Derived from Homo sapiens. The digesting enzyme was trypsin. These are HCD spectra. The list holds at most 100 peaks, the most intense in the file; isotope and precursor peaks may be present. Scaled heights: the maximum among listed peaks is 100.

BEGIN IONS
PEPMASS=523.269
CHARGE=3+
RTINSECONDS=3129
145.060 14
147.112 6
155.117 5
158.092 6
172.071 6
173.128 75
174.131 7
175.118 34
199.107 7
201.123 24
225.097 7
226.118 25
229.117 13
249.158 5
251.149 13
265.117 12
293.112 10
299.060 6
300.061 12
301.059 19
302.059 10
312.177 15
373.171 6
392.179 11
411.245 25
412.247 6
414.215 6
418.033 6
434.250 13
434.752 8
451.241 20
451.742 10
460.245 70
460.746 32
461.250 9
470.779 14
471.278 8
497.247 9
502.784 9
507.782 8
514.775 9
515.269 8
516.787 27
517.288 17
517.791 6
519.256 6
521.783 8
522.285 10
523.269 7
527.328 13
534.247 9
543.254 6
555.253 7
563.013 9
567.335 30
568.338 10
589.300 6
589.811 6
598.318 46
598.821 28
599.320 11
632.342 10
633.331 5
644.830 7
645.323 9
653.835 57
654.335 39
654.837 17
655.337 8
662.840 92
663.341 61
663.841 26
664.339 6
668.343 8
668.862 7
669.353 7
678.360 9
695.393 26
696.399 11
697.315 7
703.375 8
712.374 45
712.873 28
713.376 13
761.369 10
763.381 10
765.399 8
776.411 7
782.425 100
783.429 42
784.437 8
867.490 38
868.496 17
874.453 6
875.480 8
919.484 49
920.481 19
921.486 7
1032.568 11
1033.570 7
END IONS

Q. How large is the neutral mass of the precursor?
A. From (m/z − 1.00728) × 3 we get 1566.785 Da.

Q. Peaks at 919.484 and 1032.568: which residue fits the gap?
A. The residue mass of leucine or isoleucine (L/I) is 113.084, which matches the gap of 113.084.

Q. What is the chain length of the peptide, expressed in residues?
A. Residue count: 13.

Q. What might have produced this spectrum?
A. [Carbamyl]-TVEYLHSQGVVHR, probability 99%

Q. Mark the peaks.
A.
y(1): 175.118
y(2): 312.177
y(3): 411.245
y(5): 567.335
y(6): 695.393
y(7): 782.425
y(8): 919.484
y(8)++: 460.245
y(9): 1032.568
y(9)++: 516.787
y(10)++: 598.318
y(11)++: 662.840
y(12)++: 712.374
b(1): 145.060
b(3): 373.171
y(1)-NH3: 158.092
y(6)-NH3: 678.360
y(7)-NH3: 765.399
y(8)-H2O++: 451.241
y(9)-H2O++: 507.782
y(10)-NH3++: 589.811
y(11)-H2O++: 653.835
y(12)-H2O++: 703.375
b(2)-H2O: 226.118
precursor+++: 523.269
int(VE-CO): 201.123
int(HS): 225.097
int(VE): 229.117
int(LH): 251.149
int(EY-CO): 265.117
int(EY): 293.112
int(VEY): 392.179
int(YLH): 414.215
int(EYLH): 543.254
y(3) isotope: 412.247
y(8)-H2O++ isotope: 451.742
y(8)++ isotope: 460.746
y(8)++ 2nd isotope: 461.250
y(9)++ isotope: 517.288
y(9)++ 2nd isotope: 517.791
y(5) isotope: 568.338
y(10)++ isotope: 598.821
y(10)++ 2nd isotope: 599.320
y(11)-H2O++ isotope: 654.335
y(11)-H2O++ 2nd isotope: 654.837
y(11)-H2O++ 3rd isotope: 655.337
y(11)++ isotope: 663.341
y(11)++ 2nd isotope: 663.841
y(11)++ 3rd isotope: 664.339
y(6) isotope: 696.399
y(12)++ isotope: 712.873
y(12)++ 2nd isotope: 713.376
y(7) isotope: 783.429
y(7) 2nd isotope: 784.437
y(8) isotope: 920.481
y(8) 2nd isotope: 921.486
y(9) isotope: 1033.570

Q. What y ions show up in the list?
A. y1, y2, y3, y5, y6, y7, y8, y9, y10, y11 and y12.

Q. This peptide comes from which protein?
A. Ribosomal protein S6 kinase alpha-1 (RPS6KA1, Q15418), residues 522 to 534.

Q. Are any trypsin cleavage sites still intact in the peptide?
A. Missed sites: 0.